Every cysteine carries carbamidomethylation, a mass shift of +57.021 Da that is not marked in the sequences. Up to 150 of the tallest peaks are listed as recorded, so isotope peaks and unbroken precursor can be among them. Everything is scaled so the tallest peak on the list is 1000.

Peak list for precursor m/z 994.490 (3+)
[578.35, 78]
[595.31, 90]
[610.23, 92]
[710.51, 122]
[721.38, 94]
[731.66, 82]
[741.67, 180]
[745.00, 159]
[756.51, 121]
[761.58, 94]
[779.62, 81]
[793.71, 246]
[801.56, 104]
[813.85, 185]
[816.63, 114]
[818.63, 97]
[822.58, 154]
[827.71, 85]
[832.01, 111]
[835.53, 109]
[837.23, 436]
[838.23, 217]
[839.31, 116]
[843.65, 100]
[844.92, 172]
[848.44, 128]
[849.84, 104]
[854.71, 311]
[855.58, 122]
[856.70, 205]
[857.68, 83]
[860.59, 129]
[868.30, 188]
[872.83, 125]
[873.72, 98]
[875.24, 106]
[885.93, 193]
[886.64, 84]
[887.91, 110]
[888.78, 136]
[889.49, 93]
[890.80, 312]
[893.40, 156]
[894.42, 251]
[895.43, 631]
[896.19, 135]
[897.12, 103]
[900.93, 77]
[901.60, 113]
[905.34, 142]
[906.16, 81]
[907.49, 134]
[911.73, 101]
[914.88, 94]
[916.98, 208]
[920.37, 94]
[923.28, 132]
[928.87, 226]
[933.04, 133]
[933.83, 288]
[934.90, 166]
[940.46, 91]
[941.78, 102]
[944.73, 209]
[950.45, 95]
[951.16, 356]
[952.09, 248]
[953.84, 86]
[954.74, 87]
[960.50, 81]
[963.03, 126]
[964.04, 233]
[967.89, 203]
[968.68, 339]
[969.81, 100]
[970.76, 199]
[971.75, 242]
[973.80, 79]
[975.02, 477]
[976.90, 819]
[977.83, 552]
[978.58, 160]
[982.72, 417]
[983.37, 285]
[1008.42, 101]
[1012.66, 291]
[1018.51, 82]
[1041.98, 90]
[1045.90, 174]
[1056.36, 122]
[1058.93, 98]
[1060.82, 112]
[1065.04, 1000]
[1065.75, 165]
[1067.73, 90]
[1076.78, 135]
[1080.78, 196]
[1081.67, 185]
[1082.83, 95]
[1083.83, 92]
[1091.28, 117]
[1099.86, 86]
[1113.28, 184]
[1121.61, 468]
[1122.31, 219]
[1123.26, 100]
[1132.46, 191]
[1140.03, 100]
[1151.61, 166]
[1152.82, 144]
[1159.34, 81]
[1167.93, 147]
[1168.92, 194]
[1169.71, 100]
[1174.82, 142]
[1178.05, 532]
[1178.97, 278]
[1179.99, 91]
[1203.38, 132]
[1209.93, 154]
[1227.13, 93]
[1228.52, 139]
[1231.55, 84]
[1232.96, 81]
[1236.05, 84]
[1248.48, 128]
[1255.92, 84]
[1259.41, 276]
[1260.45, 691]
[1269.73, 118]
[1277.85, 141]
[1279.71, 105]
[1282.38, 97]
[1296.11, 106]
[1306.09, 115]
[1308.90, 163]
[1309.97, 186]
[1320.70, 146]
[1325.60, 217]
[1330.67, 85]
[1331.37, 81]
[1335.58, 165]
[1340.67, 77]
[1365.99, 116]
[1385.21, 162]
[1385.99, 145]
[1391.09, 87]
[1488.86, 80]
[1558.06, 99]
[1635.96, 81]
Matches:
  DGYEYLINLIDSPGHVDFSSEVTAALR - 0.90
Modifications: none
Chemical formula: C133H201N33O45
Share of listed intensity explained: 15%
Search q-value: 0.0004
Assigned peaks:
741.67 b6 or y7-18
793.71 y15^2+
837.23 y16^2+
854.71 b7
855.58 b7 isotope
933.83 y9
934.90 y9 isotope
951.16 y18^2+
968.68 b8
969.81 b8 isotope
1080.78 y10
1178.05 y22^2+
1259.41 y23^2+
1309.97 b11
1488.86 y14

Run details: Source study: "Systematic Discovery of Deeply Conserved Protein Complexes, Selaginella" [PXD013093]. The sample analysed here came from Selaginella moellendorffii. Sample details: run type: fraction series; material: green tissue; extract: native protein extract, size exclusion chromatography; fraction: SEC fraction 30. Digestion enzyme: trypsin. The measurements were made on Orbitrap Fusion Lumos. Fragment masses are of low resolution, good to about 0.5 m/z.